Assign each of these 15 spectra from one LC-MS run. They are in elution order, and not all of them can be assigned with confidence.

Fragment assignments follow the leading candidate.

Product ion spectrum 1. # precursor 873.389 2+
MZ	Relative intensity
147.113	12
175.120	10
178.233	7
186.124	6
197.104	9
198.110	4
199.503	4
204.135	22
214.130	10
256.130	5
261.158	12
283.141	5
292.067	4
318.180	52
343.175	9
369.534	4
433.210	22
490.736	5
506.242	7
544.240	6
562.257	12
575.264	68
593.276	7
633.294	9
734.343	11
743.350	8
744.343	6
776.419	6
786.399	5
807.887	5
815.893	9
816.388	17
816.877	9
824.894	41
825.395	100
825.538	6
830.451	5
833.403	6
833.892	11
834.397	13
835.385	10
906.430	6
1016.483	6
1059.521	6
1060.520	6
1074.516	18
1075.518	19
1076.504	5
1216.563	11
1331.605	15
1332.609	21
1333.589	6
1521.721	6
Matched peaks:
575.264 → b(5)-H3PO4
318.180 → y(4)
204.135 → y(2)
816.388 → y(9)-H2O
834.397 → y(9)
147.113 → y(1)
261.158 → y(3)
1216.563 → b(12)-H3PO4
214.130 → b(2)
197.104 → b(2)-NH3
343.175 → b(3)
743.350 → b(7)-H3PO4
506.242 → b(4)
186.124 → y(2)-H2O
544.240 → y(6)-NH3
1016.483 → b(10)-H3PO4
Top hit: GREYS(ph)PAATTAENGGGK
Certainty: 0.85
Runners-up: other [0.15]
Taxon: Mus musculus

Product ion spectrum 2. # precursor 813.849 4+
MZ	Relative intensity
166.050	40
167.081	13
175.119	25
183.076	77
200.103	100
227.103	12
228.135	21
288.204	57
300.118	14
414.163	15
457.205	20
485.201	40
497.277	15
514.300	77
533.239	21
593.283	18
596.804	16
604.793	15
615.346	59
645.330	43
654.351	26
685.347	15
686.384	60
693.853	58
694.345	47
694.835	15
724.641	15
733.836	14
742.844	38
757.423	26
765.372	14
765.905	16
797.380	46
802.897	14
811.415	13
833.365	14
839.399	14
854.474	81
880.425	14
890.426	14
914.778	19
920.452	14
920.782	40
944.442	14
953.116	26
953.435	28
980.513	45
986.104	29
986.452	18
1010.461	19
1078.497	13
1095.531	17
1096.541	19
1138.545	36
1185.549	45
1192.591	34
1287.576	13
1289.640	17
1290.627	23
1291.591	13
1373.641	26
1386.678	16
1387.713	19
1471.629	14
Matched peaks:
200.103 → b(2)
854.474 → y(8)
514.300 → y(4)
183.076 → b(2)-NH3
686.384 → y(6)
615.346 → y(5)
693.853 → y(14)-H3PO4²⁺
288.204 → y(2)
980.513 → y(10)-H3PO4
645.330 → y(13)-H3PO4²⁺
485.201 → int(PSDNA)
742.844 → y(14)²⁺
1192.591 → y(12)-H3PO4
757.423 → y(7)
175.119 → y(1)
1289.640 → y(13)-H3PO4
596.804 → y(12)-H3PO4²⁺
414.163 → int(PSDN)
497.277 → y(4)-NH3
733.836 → y(14)-H2O²⁺
300.118 → int(PSD)
1078.497 → y(10)
227.103 → int(PE)
Top hit: AQPSDNAPEKGNKS(ph)PS(ph)PPPDGS(ph)PAATPEIR
Certainty: 0.60
Runners-up: AQPS(ph)DNAPEKGNKS(ph)PSPPPDGS(ph)PAATPEIR [0.10]; AQPS(ph)DNAPEKGNKSPS(ph)PPPDGS(ph)PAATPEIR [0.10]; other [0.20]
The doubt is over which residue is modified.
Taxon: Mus musculus

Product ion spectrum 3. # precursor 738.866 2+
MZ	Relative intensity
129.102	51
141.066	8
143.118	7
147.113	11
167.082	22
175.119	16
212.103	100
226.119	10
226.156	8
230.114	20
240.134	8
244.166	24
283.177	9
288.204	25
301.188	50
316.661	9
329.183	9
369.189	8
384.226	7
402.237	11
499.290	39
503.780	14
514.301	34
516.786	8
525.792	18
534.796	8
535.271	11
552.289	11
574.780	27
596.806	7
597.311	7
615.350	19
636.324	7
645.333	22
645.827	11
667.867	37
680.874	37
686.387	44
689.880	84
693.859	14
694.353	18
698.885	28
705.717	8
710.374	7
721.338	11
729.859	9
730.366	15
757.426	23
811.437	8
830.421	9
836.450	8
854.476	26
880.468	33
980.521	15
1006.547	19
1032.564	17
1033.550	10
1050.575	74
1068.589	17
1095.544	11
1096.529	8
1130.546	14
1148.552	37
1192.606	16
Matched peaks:
212.103 → b(3)-H2O
689.880 → prec-H3PO4²⁺
1050.575 → y(10)-H3PO4
129.102 → y(1)-H2O
301.188 → y(3)
499.290 → y(5)
1148.552 → y(10)
880.468 → b(9)-H3PO4
574.780 → y(10)²⁺
244.166 → y(2)
230.114 → b(3)
525.792 → y(10)-H3PO4²⁺
730.366 → prec-H2O²⁺ isotope
1130.546 → y(10)-H2O
147.113 → y(1)
402.237 → y(4)
226.119 → int(PQ)
329.183 → b(4)
283.177 → y(3)-H2O
729.859 → prec-H2O²⁺
141.066 → b(2)-H2O
811.437 → b(8)
226.156 → y(2)-H2O
384.226 → y(4)-H2O
Top hit: GTAVPQRTS(ph)PTGPK
Certainty: 0.95
Taxon: Mus musculus

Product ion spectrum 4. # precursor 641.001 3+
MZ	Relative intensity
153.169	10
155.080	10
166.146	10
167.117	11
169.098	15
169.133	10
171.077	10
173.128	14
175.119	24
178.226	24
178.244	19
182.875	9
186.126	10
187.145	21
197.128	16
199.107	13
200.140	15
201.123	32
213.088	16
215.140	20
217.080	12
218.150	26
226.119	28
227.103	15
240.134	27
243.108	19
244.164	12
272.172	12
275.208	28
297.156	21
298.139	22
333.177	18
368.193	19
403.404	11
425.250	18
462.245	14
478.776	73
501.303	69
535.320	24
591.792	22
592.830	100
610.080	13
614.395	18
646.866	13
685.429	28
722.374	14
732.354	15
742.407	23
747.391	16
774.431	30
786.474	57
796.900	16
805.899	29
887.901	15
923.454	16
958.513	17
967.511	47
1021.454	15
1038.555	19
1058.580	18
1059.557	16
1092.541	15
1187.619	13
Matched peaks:
592.830 → y(11)-NH3²⁺
501.303 → y(4)
786.474 → y(7)
275.208 → y(2)
685.429 → y(6)
187.145 → a(2)
215.140 → b(2)
614.395 → y(5)
923.454 → b(9)-H3PO4
197.128 → b(2)-H2O
1021.454 → b(9)
722.374 → b(7)-H3PO4
Top hit: LTHS(ph)LSTSNITAIPEKK via the M+1 peak
Certainty: 0.25
Runners-up: LTHSLS(ph)TSNITAIPEKK via the M+1 peak [0.25]; LTHSLSTS(ph)NITAIPEKK via the M+1 peak [0.25]; LTHSLST(ph)SNITAIPEKK via the M+1 peak [0.15]; other [0.10]
The doubt is over which residue is modified.
Taxon: Mus musculus

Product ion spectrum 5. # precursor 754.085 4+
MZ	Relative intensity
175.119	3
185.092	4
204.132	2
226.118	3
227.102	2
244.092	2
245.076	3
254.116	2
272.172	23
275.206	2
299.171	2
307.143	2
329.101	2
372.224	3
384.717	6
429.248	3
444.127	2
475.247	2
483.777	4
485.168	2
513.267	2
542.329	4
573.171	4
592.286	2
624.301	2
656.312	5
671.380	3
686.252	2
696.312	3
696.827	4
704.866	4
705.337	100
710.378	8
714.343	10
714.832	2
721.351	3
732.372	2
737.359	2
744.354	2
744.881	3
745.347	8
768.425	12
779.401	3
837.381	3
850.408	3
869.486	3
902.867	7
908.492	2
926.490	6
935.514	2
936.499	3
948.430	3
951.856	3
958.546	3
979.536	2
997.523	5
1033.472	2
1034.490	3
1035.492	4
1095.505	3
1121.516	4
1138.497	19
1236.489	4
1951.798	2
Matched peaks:
768.425 → y(7)
714.343 → b(6)-H2O
902.867 → b(16)-H3PO4²⁺
384.717 → y(7)²⁺
926.490 → y(9)
997.523 → y(10)
542.329 → y(5)
948.430 → b(8)
429.248 → y(4)
951.856 → b(16)²⁺
671.380 → y(6)
869.486 → y(8)
372.224 → y(3)
908.492 → y(9)-H2O
979.536 → y(10)-H2O
732.372 → b(6)
Top hit: SKDKWSTDQEDGS(ph)DQDLAGTPELGPQK via the M+1 peak
Certainty: 0.75
Runners-up: SKDKWST(ph)DQEDGSDQDLAGTPELGPQK via the M+1 peak [0.05]; other [0.20]
The doubt is over which residue is modified.
Taxon: Mus musculus

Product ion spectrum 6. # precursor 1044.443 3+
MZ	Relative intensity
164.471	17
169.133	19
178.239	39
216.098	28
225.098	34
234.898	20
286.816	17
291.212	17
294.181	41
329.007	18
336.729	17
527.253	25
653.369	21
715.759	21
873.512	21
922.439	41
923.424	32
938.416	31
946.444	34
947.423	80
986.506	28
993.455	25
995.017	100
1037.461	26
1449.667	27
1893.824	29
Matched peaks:
947.423 → y(18)²⁺
294.181 → y(2)
922.439 → y(8)
938.416 → y(18)-H2O²⁺
1893.824 → y(18)
216.098 → b(2)
1037.461 → y(9)
Top hit: NTADS(ph)PTGEAAAAPGPSSSAC(cam)LDAGRNDDFK via the M+1 peak
Certainty: 0.55
Runners-up: other [0.45]

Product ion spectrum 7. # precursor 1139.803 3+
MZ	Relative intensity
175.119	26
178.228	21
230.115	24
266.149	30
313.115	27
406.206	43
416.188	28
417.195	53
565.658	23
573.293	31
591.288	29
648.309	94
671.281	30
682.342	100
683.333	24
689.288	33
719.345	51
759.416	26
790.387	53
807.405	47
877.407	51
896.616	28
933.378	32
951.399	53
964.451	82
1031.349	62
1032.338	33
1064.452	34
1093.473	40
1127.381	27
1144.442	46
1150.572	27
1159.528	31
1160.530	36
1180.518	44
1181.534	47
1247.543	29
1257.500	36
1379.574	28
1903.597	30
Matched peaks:
648.309 → y(7)
964.451 → y(11)
1031.349 → b(9)
790.387 → y(9)
877.407 → y(10)
719.345 → y(8)
1144.442 → b(10)
1180.518 → y(13)
406.206 → y(4)
1093.473 → y(12)
1160.530 → b(11)-H3PO4 isotope
1257.500 → b(11)
933.378 → b(9)-H3PO4
1159.528 → b(11)-H3PO4
671.281 → b(7)-H3PO4
591.288 → y(6)
416.188 → b(4)
1379.574 → y(15)-NH3
175.119 → y(1)
230.115 → int(TQ)
Top hit: RGSDAS(ph)DFDLLETQSAC(cam)SDTSESSAAGGQGSSR via the M+1 peak
Certainty: 0.75
Runners-up: RGS(ph)DASDFDLLETQSAC(cam)SDTSESSAAGGQGSSR via the M+1 peak [0.10]; other [0.15]
The doubt is over which residue is modified.
Taxon: Mus musculus

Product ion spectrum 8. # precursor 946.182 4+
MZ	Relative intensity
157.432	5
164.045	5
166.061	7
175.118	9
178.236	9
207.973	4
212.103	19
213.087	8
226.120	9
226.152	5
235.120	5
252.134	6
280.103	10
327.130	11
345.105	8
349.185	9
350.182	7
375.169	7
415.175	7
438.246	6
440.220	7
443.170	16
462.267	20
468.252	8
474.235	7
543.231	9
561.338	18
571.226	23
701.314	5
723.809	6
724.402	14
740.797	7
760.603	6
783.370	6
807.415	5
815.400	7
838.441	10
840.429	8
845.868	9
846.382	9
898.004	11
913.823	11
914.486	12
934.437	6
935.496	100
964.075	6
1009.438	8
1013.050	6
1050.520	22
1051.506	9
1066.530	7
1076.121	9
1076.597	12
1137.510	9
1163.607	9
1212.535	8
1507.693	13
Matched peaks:
935.496 → y(8)
571.226 → b(5)
1050.520 → y(9)
462.267 → y(4)
212.103 → int(NP)
561.338 → y(5)
443.170 → b(4)
724.402 → y(6)
1507.693 → y(14)
327.130 → int(NPD)
280.103 → b(3)
838.441 → y(7)
349.185 → y(3)
226.120 → int(QP)
175.118 → y(1)
1163.607 → y(10)
845.868 → b(15)-NH3²⁺
543.231 → a(5)
345.105 → int(GGDD)
468.252 → y(8)²⁺
213.087 → int(PD)
375.169 → int(PNY)
415.175 → a(4)
166.061 → b(1)
474.235 → int(PNYV)
740.797 → b(13)²⁺
Top hit: (fo)-HGGYQPSDEHKTDLNPDNLQGGDDLDPNYVLSSR
Certainty: 0.40
Runners-up: other [0.60]

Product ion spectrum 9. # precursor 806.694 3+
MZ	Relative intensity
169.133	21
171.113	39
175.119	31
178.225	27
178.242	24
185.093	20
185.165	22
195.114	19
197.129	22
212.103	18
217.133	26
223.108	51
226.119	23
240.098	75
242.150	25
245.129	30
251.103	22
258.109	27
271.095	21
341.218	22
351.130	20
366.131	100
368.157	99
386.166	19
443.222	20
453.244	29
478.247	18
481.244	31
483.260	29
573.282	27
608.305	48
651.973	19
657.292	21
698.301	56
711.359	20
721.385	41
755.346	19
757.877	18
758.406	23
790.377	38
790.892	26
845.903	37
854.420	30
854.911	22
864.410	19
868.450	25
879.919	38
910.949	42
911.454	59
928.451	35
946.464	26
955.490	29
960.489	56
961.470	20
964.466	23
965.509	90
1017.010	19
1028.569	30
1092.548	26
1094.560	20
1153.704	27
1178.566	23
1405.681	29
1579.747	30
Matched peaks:
965.509 → y(8)
698.301 → b(7)-H3PO4
608.305 → y(5)
721.385 → y(6)
483.260 → y(8)²⁺
1405.681 → y(12)-H2O
868.450 → y(7)
443.222 → y(4)-H2O
Top hit: T(ph)PTEEGTPTSEQNPFLFQEGK via the M+1 peak
Certainty: 0.65
Runners-up: TPTEEGT(ph)PTSEQNPFLFQEGK via the M+1 peak [0.15]; TPTEEGTPTS(ph)EQNPFLFQEGK via the M+1 peak [0.05]; other [0.15]
The doubt is over which residue is modified.
Taxon: Mus musculus

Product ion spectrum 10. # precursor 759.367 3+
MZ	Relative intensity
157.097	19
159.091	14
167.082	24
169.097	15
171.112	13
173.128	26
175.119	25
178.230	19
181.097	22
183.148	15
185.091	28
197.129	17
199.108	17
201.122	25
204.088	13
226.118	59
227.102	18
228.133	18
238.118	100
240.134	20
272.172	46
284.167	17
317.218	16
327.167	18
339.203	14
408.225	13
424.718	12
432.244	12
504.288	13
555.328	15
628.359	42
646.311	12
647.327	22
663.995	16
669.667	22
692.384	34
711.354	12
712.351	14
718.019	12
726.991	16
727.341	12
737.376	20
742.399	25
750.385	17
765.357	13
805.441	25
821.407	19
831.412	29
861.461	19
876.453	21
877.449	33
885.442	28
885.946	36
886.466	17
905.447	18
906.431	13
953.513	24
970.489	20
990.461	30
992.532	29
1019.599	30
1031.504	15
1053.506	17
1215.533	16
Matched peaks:
885.946 → y(16)²⁺ isotope
692.384 → y(6)
1019.599 → y(9)
885.442 → y(16)²⁺
805.441 → y(15)²⁺
876.453 → y(16)-H2O²⁺
240.134 → b(3)-H3PO4
284.167 → y(2)
555.328 → y(5)
171.112 → b(2)
408.225 → b(5)-H3PO4
Top hit: GLS(ph)PAC(cam)SDSSTLTLIHSALHK via the M+1 peak
Certainty: 0.85
Runners-up: other [0.15]
Taxon: Mus musculus

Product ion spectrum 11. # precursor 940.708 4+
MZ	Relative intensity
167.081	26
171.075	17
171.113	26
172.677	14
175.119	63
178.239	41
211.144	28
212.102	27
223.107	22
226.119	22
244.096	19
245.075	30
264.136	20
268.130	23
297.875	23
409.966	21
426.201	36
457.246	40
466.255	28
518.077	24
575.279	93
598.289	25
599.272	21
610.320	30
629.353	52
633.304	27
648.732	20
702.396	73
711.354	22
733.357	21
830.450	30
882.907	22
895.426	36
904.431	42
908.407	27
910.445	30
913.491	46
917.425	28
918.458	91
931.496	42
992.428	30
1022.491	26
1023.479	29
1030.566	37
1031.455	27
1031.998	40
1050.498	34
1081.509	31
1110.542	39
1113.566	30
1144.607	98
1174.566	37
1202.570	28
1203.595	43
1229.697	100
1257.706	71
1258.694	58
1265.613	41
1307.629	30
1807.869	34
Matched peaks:
1229.697 → a(11)
1144.607 → b(10)
575.279 → y(5)
702.396 → b(6)
1257.706 → b(11)
175.119 → y(1)
629.353 → b(11)²⁺
913.491 → b(8)-H2O
931.496 → b(8)
1265.613 → y(12)-H3PO4
457.246 → b(8)-H2O²⁺
1030.566 → b(9)
830.450 → b(7)
992.428 → y(8)
466.255 → b(8)²⁺
1202.570 → y(24)-H3PO4²⁺
212.102 → int(GPG)
633.304 → y(12)-H3PO4²⁺
1022.491 → y(9)-H3PO4
Top hit: RLFLGDQTVNLPTSGPGTPDSIEGVSQHLS(ph)PESSR via the M+1 peak
Certainty: 0.85
Runners-up: other [0.15]
Taxon: Mus musculus

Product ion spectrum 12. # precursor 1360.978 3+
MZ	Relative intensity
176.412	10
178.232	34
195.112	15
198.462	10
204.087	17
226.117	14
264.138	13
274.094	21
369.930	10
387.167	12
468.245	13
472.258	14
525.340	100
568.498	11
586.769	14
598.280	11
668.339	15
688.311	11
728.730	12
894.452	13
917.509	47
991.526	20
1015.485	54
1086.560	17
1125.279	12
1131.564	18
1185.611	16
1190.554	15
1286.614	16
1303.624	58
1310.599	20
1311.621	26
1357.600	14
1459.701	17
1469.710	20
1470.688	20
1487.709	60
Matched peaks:
525.340 → y(5)
1487.709 → b(14)
1303.624 → b(12)
1015.485 → y(9)
917.509 → y(9)-H3PO4
1470.688 → b(14)-NH3
1310.599 → y(12)-H2O
1469.710 → b(14)-H2O
195.112 → int(PP)
226.117 → int(PQ)
468.245 → b(4)
387.167 → int(PMSA)
Top hit: IPQEPRPSPEGDPSPPPPPT(ph)PMSALVPDTPPDT(ph)PPALK via the M+1 peak
Certainty: 0.30
Runners-up: IPQEPRPSPEGDPSPPPPPTPMSALVPDT(ph)PPDT(ph)PPALK via the M+1 peak [0.15]; IPQEPRPSPEGDPSPPPPPTPMS(ph)ALVPDTPPDT(ph)PPALK via the M+1 peak [0.10]; other [0.45]
The doubt is over which residue is modified.

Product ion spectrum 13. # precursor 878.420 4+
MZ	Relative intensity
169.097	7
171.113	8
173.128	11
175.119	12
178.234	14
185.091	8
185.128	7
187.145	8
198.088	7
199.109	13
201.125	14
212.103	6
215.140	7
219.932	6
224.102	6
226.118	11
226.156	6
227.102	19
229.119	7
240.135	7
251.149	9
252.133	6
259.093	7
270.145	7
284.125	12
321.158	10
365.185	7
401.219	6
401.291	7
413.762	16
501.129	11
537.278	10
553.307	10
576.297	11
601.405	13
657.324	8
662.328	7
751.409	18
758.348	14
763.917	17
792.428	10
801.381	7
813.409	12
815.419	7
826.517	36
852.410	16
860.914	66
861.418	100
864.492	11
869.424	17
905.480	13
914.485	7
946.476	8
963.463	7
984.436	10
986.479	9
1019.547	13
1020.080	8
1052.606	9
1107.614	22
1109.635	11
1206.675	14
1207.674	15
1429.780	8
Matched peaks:
826.517 → y(7)
763.917 → y(15)-H3PO4²⁺
413.762 → y(7)²⁺
1207.674 → y(11) isotope
1206.675 → y(11)
601.405 → y(5)
905.480 → y(18)-H3PO4²⁺
284.125 → int(EPG)
175.119 → y(1)
1109.635 → y(10)
553.307 → b(6)
792.428 → y(16)-H3PO4²⁺
1052.606 → y(9)
171.113 → b(2)
1429.780 → y(14)-H3PO4
914.485 → b(9)
401.291 → y(3)
401.219 → int(PGVF)
252.133 → int(GPP)
Top hit: GLEPGVFTLAEEDDEPEGPPGS(ph)PGPEPQTVLLR via the M+1 peak
Certainty: 0.90
Taxon: Mus musculus

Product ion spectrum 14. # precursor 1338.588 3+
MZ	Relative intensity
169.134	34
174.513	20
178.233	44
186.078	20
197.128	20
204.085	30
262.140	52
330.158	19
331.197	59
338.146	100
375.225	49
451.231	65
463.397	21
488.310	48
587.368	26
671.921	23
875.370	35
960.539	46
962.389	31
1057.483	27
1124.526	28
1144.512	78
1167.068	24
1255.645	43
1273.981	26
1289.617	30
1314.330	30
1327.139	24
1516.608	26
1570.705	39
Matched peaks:
338.146 → b(3)
1144.512 → b(10)-H3PO4
451.231 → b(4)
262.140 → y(2)
375.225 → y(3)
488.310 → y(4)
960.539 → y(8)
1255.645 → y(11)-H3PO4
1570.705 → b(14)-H3PO4
875.370 → b(7)
169.134 → int(PV-CO)
1057.483 → b(9)-H2O
197.128 → int(PV)
Top hit: AEHIC(cam)TYSLS(ph)PSELPVASVEKDS(ph)PES(ph)PFEVIIDK
Certainty: 0.60
Runners-up: AEHIC(cam)TYSLS(ph)PSELPVAS(ph)VEKDSPES(ph)PFEVIIDK [0.15]; AEHIC(cam)TYS(ph)LSPSELPVASVEKDS(ph)PES(ph)PFEVIIDK [0.05]; AEHIC(cam)TYSLSPS(ph)ELPVASVEKDS(ph)PES(ph)PFEVIIDK [0.05]; other [0.15]
The doubt is over which residue is modified.
Taxon: Mus musculus

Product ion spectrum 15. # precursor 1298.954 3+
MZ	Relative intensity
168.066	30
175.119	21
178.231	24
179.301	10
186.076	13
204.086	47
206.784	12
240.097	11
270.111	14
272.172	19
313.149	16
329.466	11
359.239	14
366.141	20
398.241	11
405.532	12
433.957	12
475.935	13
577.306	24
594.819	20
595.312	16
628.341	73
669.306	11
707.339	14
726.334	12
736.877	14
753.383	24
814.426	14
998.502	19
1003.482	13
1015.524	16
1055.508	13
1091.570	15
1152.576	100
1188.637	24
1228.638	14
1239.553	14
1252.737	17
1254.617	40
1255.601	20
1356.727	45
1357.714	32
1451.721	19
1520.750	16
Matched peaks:
1152.576 → y(11)
628.341 → y(6)
175.119 → y(1)
998.502 → y(9)
1451.721 → y(14)
1520.750 → y(15)-H3PO4
814.426 → y(7)
359.239 → y(3)
398.241 → int(VANL)
Top hit: TLYEEAEEASDISQQVANLAIS(ph)PTTPGPSWPGDALR via the M+1 peak
Certainty: 0.85
Runners-up: other [0.15]
Taxon: Mus musculus

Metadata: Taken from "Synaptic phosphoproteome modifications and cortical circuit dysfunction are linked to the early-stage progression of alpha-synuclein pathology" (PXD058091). The origin of the sample is Mus musculus. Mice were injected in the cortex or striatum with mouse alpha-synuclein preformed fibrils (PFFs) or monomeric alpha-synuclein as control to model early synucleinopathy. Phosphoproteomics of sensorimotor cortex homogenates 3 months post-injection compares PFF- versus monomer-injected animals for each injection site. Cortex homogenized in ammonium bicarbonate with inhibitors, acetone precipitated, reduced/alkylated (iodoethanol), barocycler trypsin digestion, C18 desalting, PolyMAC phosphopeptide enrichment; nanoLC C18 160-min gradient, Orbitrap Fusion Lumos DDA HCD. Conditions of this sample: strain: C57; material: sensorimotor cortex homogenate; treatment: monomeric alpha-synuclein (control); time: 3 months post-injection; extract: phosphopeptide enrichment (PolyMAC). Peptides were produced with trypsin as the protease. The measurements used Orbitrap Fusion Lumos as the mass spectrometer and HCD for fragmentation.